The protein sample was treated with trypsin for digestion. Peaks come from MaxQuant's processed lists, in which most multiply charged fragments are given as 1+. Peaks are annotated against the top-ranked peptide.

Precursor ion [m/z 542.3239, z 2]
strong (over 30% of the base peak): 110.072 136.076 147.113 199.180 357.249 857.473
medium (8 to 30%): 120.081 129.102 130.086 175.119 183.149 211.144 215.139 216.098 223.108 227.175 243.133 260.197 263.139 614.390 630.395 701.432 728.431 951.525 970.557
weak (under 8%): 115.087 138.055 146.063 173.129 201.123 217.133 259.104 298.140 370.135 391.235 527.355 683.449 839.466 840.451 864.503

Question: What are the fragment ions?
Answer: 147.113 -> y1; 260.197 -> y2; 357.249 -> y3; 527.355 -> y5; 614.390 -> y6; 728.431 -> y7; 857.473 -> y8; 970.557 -> y9; 227.175 -> b2; 129.102 -> y1-H2O; 130.086 -> y1-NH3; 839.466 -> y8-H2O; 840.451 -> y8-NH3; 199.180 -> a2; 183.149 -> internal-LP-CO; 211.144 -> internal-LP; 215.139 -> internal-LE-CO; 243.133 -> internal-LE; 259.104 -> internal-NSG

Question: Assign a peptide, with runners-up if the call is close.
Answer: LLENSGLPLK
Certainty: 99%
Alternatives: none

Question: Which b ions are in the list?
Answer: b2.